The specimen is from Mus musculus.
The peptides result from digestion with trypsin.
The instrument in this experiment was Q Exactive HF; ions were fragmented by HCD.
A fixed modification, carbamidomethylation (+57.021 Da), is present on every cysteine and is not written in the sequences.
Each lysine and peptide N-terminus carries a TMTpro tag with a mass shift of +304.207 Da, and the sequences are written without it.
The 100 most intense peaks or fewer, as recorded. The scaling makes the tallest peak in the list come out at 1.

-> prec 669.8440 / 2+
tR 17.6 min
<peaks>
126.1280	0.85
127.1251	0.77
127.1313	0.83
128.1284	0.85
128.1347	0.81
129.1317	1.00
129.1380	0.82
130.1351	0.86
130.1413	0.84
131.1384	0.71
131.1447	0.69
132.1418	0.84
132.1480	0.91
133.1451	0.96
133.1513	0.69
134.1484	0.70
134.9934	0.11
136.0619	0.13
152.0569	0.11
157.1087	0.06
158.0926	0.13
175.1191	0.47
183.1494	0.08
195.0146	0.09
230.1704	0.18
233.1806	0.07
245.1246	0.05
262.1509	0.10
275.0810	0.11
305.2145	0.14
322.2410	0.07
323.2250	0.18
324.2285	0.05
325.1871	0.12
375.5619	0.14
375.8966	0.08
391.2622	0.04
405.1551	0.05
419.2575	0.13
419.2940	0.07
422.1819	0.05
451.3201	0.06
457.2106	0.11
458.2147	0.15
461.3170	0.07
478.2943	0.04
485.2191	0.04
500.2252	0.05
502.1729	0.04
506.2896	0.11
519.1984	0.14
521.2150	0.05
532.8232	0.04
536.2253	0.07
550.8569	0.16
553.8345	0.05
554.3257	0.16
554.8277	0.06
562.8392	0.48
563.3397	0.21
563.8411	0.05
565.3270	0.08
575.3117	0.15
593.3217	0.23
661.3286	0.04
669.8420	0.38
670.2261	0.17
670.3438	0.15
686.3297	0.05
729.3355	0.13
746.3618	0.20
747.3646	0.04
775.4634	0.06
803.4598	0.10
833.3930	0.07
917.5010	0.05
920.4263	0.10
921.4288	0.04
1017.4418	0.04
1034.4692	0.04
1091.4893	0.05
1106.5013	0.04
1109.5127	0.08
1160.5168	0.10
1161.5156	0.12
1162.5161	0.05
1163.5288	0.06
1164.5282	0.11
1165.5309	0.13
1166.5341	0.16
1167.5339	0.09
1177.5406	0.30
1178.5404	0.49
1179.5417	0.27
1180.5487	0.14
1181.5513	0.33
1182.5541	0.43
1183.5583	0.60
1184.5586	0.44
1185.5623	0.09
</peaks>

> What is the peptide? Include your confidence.
NSSPLNCSR (high, 99%)

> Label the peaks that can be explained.
y1 +R = 175.12, y2 +S = 262.15, y3 +C = 422.18, y4 +N = 536.23, y6 +PL = 746.36, y7 +S = 833.39, y8 +S = 920.43, b1 +N = 419.26, b2 +S = 506.29, b3 +S = 593.32, b5 +PL = 803.46, b6 +N = 917.50, y1-H2O = 157.11, y1-NH3 = 158.09, y2-NH3 = 245.12, y3-NH3 = 405.16, y4-NH3 = 519.20, y6-NH3 = 729.34, b3-H2O = 575.31, a1 = 391.26, a2 = 478.29, a3 = 565.33, a5 = 775.46, precursor-NH3++ = 661.33, precursor++ = 669.84, int PLN = 325.19, int PLNC = 485.22, whole tag = 305.21, reporter ion = 126.13, reporter ion = 127.13, reporter ion = 127.13, reporter ion = 128.13, reporter ion = 128.13, reporter ion = 129.13, reporter ion = 129.14, reporter ion = 130.14, reporter ion = 130.14, reporter ion = 131.14, reporter ion = 131.14, reporter ion = 132.14, reporter ion = 132.15, reporter ion = 133.15, reporter ion = 133.15, reporter ion = 134.15, precursor++ M+1 = 670.34, y6 M+1 = 747.36, y8 M+1 = 921.43

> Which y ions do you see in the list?
y1, y2, y3, y4, y6, y7 and y8.

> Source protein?
ETS-related transcription factor Elf-2 (Elf2, Q9JHC9), residues 342 to 350.

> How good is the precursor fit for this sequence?
The m/z should be 669.8414 in theory, so the error is +3.9 ppm.